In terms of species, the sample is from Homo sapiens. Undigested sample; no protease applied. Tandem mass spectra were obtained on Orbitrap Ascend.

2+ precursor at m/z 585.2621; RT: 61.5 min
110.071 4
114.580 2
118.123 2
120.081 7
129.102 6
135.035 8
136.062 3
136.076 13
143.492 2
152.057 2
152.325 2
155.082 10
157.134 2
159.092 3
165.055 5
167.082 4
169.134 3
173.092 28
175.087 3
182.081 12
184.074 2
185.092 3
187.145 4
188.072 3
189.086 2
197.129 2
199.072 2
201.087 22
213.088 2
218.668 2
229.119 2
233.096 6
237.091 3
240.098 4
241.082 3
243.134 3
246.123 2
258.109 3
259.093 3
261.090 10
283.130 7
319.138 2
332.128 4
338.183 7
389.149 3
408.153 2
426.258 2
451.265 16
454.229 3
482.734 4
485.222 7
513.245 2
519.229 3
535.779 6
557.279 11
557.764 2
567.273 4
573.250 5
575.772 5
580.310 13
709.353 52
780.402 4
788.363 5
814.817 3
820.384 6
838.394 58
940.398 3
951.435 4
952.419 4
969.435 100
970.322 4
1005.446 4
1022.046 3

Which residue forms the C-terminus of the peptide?
Tyrosine (Y).

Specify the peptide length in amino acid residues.
The peptide has 9 residues.

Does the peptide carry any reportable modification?
No, nothing to report.

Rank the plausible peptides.
1. AEMEEELRY (99%)

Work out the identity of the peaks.
136.076,immonium Y
173.092,a2
182.081,y1
201.087,b2
233.096,int(EM-CO)
241.082,int(EE-H2O)
243.134,int(EL)
259.093,int(EE)
261.090,int(EM)
332.128,b3
338.183,y2
451.265,y3
485.222,y7²⁺
580.310,y4
709.353,y5
820.384,y6-H2O
838.394,y6
969.435,y7

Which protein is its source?
Vesicle transport through interaction with t-SNAREs homolog 1B (VTI1B, Q9UEU0), residues 60 to 68.

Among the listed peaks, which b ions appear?
b2 and b3.